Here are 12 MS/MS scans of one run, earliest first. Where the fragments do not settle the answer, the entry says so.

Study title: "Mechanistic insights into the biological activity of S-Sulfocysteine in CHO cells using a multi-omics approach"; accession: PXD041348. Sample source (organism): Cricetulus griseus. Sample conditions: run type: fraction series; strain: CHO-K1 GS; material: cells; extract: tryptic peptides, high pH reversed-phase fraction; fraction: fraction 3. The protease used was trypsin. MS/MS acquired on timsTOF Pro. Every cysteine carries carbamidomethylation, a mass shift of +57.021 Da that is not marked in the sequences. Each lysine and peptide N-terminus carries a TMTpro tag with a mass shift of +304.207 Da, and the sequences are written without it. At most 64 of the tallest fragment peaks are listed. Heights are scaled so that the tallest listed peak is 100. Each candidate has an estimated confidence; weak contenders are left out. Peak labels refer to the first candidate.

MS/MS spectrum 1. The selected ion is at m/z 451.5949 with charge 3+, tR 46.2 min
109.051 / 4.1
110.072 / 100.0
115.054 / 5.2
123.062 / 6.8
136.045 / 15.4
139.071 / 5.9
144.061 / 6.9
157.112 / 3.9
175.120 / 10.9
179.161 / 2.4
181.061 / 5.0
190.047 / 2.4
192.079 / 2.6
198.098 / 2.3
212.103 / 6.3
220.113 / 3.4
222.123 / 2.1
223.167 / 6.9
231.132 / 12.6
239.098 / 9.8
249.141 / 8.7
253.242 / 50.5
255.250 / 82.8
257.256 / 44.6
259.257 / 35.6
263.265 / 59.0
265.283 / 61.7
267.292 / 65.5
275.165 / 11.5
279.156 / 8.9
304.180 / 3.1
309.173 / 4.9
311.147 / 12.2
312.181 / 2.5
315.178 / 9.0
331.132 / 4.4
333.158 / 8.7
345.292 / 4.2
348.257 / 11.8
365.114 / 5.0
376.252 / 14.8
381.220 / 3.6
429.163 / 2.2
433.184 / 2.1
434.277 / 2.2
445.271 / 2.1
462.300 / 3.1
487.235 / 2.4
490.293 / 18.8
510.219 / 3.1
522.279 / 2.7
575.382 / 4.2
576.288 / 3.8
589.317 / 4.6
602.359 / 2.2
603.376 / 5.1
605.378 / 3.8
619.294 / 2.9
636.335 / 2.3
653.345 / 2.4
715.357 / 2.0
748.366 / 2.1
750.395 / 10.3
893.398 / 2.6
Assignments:
| m/z | ion |
|---|---|
| 175.120 | y1 +R |
| 312.181 | y2 +H |
| 653.345 | y5 +NQV |
| 750.395 | y6 +P |
| 376.252 | b1 +A |
| 490.293 | b2 +N |
| 603.376 | b3 +L |
| 522.279 | y4-NH3 |
| 348.257 | a1 |
| 462.300 | a2 |
| 575.382 | a3 |
| 576.288 | int. PNQVH |
| 110.072 | imm. H |
Candidate: ANLPNQVHR 50%
Measured neutral mass: 1351.763 Da

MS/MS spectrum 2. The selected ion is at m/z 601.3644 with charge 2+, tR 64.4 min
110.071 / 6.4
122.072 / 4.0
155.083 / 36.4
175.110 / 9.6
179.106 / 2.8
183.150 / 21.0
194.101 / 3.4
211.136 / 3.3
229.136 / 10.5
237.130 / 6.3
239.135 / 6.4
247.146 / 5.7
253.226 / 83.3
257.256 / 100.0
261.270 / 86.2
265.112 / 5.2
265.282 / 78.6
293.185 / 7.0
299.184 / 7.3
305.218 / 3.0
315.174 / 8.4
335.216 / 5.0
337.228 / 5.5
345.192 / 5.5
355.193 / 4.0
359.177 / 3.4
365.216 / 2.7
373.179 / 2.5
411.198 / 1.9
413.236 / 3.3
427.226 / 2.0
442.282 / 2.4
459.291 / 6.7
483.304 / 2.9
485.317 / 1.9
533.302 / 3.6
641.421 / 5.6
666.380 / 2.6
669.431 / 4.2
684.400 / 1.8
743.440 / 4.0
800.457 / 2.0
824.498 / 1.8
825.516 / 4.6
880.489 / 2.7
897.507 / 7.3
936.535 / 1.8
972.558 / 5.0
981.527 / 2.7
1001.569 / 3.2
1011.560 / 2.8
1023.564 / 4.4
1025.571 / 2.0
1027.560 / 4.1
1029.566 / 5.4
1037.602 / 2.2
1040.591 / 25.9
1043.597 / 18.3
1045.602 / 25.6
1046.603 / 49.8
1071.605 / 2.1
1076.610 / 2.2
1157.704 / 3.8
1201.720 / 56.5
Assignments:
| m/z | ion |
|---|---|
| 533.302 | y5 |
| 743.440 | y7 +PI |
| 800.457 | y8 +G |
| 459.291 | b2 +PG |
| 669.431 | b4 +PI |
| 825.516 | b6 +VG |
| 1201.720 | p |
Candidate: PGPIVGTTR 60%
Measured neutral mass: 1200.714 Da

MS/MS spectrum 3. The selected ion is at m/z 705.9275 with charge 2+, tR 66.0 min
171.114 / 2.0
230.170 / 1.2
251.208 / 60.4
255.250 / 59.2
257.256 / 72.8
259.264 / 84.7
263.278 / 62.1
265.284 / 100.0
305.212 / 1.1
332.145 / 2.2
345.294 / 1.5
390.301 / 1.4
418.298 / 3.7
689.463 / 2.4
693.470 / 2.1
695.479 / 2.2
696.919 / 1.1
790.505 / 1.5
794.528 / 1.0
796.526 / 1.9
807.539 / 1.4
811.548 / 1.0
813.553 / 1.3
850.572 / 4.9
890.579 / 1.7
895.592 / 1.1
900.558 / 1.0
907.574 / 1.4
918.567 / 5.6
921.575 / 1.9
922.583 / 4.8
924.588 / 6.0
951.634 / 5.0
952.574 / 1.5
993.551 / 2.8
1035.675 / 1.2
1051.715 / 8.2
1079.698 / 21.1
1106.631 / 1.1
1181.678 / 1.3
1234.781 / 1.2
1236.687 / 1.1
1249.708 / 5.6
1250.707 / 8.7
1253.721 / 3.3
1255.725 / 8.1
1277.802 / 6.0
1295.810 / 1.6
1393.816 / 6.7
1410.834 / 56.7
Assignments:
| m/z | ion |
|---|---|
| 332.145 | y3 +PTD |
| 993.551 | y6 +KTQ |
| 418.298 | b1 +L |
| 951.634 | b3 +KT |
| 1079.698 | b4 +Q |
| 1277.802 | b6 +PT |
| 390.301 | a1 |
| 1051.715 | a4 |
| 696.919 | p-H2O^2+ |
| 1410.834 | p |
| 305.212 | whole tag |
Candidate: LKTQPTD 40%
Measured neutral mass: 1409.840 Da

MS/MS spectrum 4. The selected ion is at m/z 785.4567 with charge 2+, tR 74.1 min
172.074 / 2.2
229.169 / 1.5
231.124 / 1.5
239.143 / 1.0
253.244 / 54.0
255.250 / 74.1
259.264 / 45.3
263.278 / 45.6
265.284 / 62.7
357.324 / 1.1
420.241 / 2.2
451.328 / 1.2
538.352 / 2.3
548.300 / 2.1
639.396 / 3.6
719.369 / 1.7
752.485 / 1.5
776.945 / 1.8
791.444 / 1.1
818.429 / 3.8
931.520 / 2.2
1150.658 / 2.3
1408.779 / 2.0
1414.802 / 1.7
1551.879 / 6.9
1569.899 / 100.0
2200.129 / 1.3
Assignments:
| m/z | ion |
|---|---|
| 451.328 | y1 +K |
| 538.352 | y2 +S |
| 639.396 | y3 +T |
| 752.485 | y4 +L |
| 1150.658 | y8 |
| 420.241 | b1 +D |
| 548.300 | b2 +Q |
| 719.369 | b4 +GN |
| 818.429 | b5 +V |
| 931.520 | b6 +L |
| 776.945 | p-NH3^2+ |
| 1569.899 | p |
Candidate: DQGNVLTSK 90%
Monoisotopic mass: 1568.9019 Da; Precursor mass error: -2.0 ppm; Bond coverage: 7 of 8; From protein: Aldose reductase-related protein 2 (AKR1B8, O08782); Measured neutral mass: 1568.899 Da

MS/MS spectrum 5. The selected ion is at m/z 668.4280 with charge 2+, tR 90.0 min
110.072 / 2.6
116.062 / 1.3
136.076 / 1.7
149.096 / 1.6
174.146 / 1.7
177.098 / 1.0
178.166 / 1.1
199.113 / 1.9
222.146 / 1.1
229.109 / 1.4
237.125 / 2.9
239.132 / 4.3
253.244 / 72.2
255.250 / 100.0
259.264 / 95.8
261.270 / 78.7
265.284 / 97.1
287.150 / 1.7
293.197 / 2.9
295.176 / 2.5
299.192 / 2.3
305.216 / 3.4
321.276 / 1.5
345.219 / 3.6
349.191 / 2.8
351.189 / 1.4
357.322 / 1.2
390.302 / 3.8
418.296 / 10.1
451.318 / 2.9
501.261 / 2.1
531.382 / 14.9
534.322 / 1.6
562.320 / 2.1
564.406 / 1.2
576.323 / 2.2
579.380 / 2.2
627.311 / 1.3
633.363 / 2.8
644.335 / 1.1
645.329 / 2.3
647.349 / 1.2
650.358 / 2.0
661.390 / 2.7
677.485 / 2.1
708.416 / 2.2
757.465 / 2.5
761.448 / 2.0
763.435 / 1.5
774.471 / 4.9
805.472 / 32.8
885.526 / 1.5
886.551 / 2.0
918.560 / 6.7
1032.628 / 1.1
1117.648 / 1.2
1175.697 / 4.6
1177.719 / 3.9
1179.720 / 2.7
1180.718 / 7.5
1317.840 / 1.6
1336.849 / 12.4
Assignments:
| m/z | ion |
|---|---|
| 451.318 | y1 +K |
| 579.380 | y3 +GA |
| 708.416 | y4 +E |
| 805.472 | y5 +P |
| 918.560 | y6 +L |
| 418.296 | b1 +I |
| 531.382 | b2 +L |
| 757.465 | b4 +PE |
| 885.526 | b6 +GA |
| 390.302 | a1 |
Candidate: ILPEGAK 60%
Measured neutral mass: 1334.841 Da

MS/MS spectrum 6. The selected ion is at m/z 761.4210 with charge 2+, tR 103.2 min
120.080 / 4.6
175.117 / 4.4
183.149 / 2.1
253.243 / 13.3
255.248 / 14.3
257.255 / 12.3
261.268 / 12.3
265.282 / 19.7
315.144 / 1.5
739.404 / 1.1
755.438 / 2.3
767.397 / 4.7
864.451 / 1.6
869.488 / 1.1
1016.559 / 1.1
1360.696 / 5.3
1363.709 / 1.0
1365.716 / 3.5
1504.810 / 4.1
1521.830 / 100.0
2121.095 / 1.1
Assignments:
| m/z | ion |
|---|---|
| 175.117 | y1 +R |
| 755.438 | y6 |
| 869.488 | y7 +N |
| 1016.559 | y8 +F |
| 767.397 | b4 |
| 864.451 | b5 +P |
| 739.404 | a4 |
| 1521.830 | p |
| 120.080 | imm. F |
Candidate: SNFNPLQIER 90%
Monoisotopic mass: 1520.8272 Da; Precursor mass error: +0.2 ppm; Bond coverage: 5 of 9; From protein: aldose reductase (Akr1b1, G3HH30); Measured neutral mass: 1520.827 Da

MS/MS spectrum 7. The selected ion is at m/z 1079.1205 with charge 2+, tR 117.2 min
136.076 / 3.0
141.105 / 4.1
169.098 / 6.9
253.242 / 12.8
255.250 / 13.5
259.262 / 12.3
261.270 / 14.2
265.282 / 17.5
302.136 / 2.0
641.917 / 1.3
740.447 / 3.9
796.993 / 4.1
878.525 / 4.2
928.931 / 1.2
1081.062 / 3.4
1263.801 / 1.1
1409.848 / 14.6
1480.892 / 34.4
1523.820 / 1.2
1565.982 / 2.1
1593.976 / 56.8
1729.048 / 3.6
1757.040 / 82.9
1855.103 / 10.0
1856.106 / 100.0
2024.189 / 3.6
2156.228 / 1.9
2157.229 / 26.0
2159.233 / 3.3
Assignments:
| m/z | ion |
|---|---|
| 302.136 | y3 +PAD |
| 1409.848 | b8 |
| 1480.892 | b9 +A |
| 1593.976 | b10 +I |
| 1757.040 | b11 +Y |
| 1856.106 | b12 +V |
| 2024.189 | b14 +PA |
| 1565.982 | a10 |
| 1729.048 | a11 |
| 2157.229 | p |
| 169.098 | int. PA |
| 136.076 | imm. Y |
Candidate: KGSITSVQAIYVPAD 85%
Monoisotopic mass: 2156.2338 Da; Precursor mass error: -3.4 ppm; Bond coverage: 6 of 14; Measured neutral mass: 2156.226 Da

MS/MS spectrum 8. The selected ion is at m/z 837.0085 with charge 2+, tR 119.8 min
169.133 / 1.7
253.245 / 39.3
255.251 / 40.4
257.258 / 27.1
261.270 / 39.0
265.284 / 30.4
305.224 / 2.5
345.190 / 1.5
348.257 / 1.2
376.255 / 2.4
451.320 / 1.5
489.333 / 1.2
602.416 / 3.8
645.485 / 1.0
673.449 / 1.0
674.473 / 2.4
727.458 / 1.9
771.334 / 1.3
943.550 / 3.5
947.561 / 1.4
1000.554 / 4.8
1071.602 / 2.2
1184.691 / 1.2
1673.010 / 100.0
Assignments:
| m/z | ion |
|---|---|
| 451.320 | y1 +K |
| 727.458 | y3 +YL |
| 943.550 | y5 +SE |
| 1000.554 | y6 +G |
| 1071.602 | y7 +A |
| 1184.691 | y8 +L |
| 376.255 | b1 +A |
| 489.333 | b2 +L |
| 602.416 | b3 +L |
| 673.449 | b4 +A |
| 348.257 | a1 |
| 1673.010 | p |
Candidate: ALLAGSEYLK 90%
Monoisotopic mass: 1672.0057 Da; Precursor mass error: -1.9 ppm; Bond coverage: 7 of 9; From protein: Eukaryotic translation initiation factor 3 subunit D (Eif3d, A0A061IEG5); Measured neutral mass: 1672.002 Da

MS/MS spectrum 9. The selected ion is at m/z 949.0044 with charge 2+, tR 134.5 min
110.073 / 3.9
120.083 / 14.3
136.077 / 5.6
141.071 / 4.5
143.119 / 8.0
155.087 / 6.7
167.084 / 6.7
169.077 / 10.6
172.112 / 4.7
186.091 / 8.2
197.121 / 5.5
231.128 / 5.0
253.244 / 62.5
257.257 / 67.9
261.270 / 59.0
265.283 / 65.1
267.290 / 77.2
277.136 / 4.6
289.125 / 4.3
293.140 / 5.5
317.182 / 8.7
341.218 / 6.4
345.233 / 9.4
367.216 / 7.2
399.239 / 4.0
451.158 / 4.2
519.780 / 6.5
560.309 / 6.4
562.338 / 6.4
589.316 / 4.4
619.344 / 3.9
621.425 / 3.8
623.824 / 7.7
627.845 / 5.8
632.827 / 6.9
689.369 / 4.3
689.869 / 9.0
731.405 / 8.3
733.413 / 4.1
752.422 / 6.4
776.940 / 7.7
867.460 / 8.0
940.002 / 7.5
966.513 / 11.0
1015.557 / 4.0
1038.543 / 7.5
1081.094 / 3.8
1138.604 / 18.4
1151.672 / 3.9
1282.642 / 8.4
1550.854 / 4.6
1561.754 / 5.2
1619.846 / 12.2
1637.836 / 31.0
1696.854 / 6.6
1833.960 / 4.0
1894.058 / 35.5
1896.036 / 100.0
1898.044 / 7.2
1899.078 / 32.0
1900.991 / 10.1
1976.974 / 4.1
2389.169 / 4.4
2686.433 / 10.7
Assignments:
| m/z | ion |
|---|---|
| 317.182 | y4 |
| 752.422 | b4 |
| 867.460 | b5 +D |
| 966.513 | b6 +V |
| 1138.604 | b8 +AT |
| 1282.642 | b10 +GS |
| 1637.836 | b14 |
| 1619.846 | b14-H2O |
| 940.002 | p-H2O^2+ |
| 120.083 | imm. F |
Candidate: QAFTDVATGSLGQGLGA 65%
Measured neutral mass: 1895.994 Da

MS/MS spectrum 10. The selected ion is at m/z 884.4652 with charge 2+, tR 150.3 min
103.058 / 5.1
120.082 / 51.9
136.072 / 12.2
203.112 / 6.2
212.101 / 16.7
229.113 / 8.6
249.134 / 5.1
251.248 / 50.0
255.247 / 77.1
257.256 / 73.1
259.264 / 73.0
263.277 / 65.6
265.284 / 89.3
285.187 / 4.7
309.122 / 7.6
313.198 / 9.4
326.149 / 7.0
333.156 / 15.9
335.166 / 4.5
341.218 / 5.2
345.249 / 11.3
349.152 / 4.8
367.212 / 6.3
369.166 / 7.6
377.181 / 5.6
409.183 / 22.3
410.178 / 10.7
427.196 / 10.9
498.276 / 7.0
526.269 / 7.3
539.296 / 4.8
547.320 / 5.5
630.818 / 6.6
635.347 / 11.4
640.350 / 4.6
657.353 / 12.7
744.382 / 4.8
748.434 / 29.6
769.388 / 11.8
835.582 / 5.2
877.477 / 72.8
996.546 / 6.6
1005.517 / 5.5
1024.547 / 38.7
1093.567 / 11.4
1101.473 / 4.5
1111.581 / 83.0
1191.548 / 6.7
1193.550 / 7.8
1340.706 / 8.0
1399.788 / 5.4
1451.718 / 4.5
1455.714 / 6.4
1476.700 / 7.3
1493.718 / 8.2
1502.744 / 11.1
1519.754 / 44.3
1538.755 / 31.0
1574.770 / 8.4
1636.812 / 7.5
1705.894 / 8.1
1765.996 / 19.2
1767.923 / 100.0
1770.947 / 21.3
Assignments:
| m/z | ion |
|---|---|
| 657.353 | y6 |
| 744.382 | y7 +S |
| 635.347 | b3 +AVC |
| 748.434 | b4 +L |
| 877.477 | b5 +E |
| 1024.547 | b6 +F |
| 1111.581 | b7 +S |
| 1636.812 | b12 |
| 1093.567 | b7-H2O |
| 1519.754 | b11-H2O |
| 996.546 | a6 |
| 1767.923 | p |
| 120.082 | imm. F |
Candidate: AVCLEFSPNNTVL 99%
Monoisotopic mass: 1766.9198 Da; Precursor mass error: -2.2 ppm; Bond coverage: 6 of 12; Measured neutral mass: 1766.916 Da

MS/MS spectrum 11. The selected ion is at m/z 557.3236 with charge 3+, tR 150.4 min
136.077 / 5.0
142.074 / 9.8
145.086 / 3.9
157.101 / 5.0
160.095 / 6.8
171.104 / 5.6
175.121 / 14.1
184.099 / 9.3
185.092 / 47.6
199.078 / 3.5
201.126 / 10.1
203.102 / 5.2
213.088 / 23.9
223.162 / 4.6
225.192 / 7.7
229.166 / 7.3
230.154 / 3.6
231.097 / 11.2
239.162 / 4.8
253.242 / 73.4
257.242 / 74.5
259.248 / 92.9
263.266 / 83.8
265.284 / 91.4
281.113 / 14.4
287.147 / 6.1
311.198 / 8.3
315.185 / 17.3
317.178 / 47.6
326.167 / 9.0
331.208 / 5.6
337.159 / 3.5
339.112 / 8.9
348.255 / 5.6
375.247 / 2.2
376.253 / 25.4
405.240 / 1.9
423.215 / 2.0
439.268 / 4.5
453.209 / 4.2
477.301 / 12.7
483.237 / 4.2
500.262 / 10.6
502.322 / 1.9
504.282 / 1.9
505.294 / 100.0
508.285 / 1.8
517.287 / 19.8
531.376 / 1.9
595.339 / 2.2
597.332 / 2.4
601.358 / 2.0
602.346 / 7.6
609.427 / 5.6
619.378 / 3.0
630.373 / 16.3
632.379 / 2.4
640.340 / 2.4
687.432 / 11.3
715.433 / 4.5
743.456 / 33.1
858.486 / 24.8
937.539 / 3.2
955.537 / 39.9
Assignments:
| m/z | ion |
|---|---|
| 175.121 | y1 +R |
| 331.208 | y3 +GV |
| 517.287 | y4 +W |
| 630.373 | y5 +L |
| 743.456 | y6 +I |
| 858.486 | y7 +D |
| 955.537 | y8 +P |
| 376.253 | b1 +A |
| 505.294 | b2 +E |
| 602.346 | b3 +P |
| 715.433 | b4 +I |
| 500.262 | y4-NH3 |
| 937.539 | y8-H2O |
| 348.255 | a1 |
| 477.301 | a2 |
| 687.432 | a4 |
Candidate: AEPIPDILWGVR 99%
Monoisotopic mass: 1668.9524 Da; Precursor mass error: -2.0 ppm; Bond coverage: 10 of 11; From protein: Acylamino-acid-releasing enzyme (Apeh, G3H8F2); Measured neutral mass: 1668.949 Da

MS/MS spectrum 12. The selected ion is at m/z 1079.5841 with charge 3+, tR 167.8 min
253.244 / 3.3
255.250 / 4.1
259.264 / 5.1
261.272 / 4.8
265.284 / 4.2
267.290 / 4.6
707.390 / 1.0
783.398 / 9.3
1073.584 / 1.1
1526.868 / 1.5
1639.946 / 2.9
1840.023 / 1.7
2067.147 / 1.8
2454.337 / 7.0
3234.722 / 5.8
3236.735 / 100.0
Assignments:
| m/z | ion |
|---|---|
| 783.398 | y7 |
| 707.390 | b9^2+ |
| 1526.868 | b10 +L |
| 1639.946 | b11 +L |
| 1840.023 | b13 +EA |
| 2454.337 | b18 |
| 1073.584 | p-H2O^3+ |
| 3236.735 | p |
Candidate: KDGSASGTTLLEALDCILPPTRPTD 60%
Measured neutral mass: 3235.730 Da